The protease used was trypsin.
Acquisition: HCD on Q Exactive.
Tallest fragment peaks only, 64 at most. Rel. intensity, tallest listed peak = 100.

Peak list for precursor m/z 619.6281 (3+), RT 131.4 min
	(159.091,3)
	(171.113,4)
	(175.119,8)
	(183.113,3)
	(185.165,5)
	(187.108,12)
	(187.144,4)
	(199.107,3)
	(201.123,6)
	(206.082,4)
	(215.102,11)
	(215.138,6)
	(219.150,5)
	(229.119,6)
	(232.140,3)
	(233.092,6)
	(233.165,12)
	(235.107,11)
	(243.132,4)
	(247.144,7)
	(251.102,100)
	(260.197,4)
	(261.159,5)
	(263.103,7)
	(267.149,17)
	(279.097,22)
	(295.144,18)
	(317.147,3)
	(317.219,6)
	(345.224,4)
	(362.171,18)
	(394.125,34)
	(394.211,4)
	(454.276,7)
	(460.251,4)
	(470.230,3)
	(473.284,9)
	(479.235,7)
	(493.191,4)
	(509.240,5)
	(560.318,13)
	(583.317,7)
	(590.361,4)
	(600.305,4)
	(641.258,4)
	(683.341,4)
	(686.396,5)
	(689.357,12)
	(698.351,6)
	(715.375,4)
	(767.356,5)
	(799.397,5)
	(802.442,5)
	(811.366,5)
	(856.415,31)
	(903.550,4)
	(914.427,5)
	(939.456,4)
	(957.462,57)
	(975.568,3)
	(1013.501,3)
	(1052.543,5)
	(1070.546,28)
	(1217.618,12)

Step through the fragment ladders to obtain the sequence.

Since the precursor at m/z 619.6281 has charge 3+, its neutral mass is 1855.862 Da.

y ladder, starting at 19.018 for water plus a proton, read from the C-terminus:
y2 260.197: +241.179 = a mass that would fit K + L/I
y3 317.219: +57.022 = G
y4 454.276: +137.057 = H
y5 583.317: +129.041 = E
y6 698.351: +115.034 = D
y7 799.397: +101.046 = T
y8 856.415: +57.018 = G
y9 957.462: +101.047 = T
y10 1070.546: +113.084 = L/I
y11 1217.618: +147.072 = F
MH+ - last y ion: 639.25 = residues left unassigned

The b-ion series, read from the N-terminus, with a start of 1.007 (one proton):
b2 279.097: +278.090 = a mass that would fit D + Y, or F + M, or M + M(+15.99)
b3 394.125: +115.028 = D
b4 493.191: +99.066 = V

From b 493.191, y 1217.618 and the neutral mass: 147.07 = F

What the steps support is [278.090 Da]DVFFLTGTDEHG[241.179 Da]; they leave the rest open. L is written for L/I.

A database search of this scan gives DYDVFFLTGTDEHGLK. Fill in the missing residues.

Gap 278.090 -> DY (278.090)
Gap 241.179 -> LK (241.179)
Calculated mass 1855.863 Da; observed 1855.862 Da.

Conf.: 0.99
Labelled peaks: 251.10 is a2 | 957.46 is y9 | 394.13 is b3 | 856.42 is y8 | 1070.55 is y10 | 279.10 is b2 | 362.17 is int(DVF) | 295.14 is int(FF) | 267.15 is int(FF-CO) | 1217.62 is y11 | 187.11 is int(DV-CO) | 233.17 is int(FL-CO) | 215.10 is int(DV) | 479.24 is y9++ | 454.28 is y4 | 247.14 is int(VF) | 583.32 is y5 | 317.22 is y3 | 698.35 is y6 | 215.14 is int(LT) | 509.24 is int(DVFF) | 799.40 is y7 | 261.16 is int(FL) | 1052.54 is y10-H2O | 219.15 is int(VF-CO) | 260.20 is y2 | 600.31 is y11-H2O++ | 939.46 is y9-H2O | 394.21 is int(VFF) | 187.14 is int(LT-CO) | 493.19 is b4 | 171.11 is int(GL) | 470.23 is y9-H2O++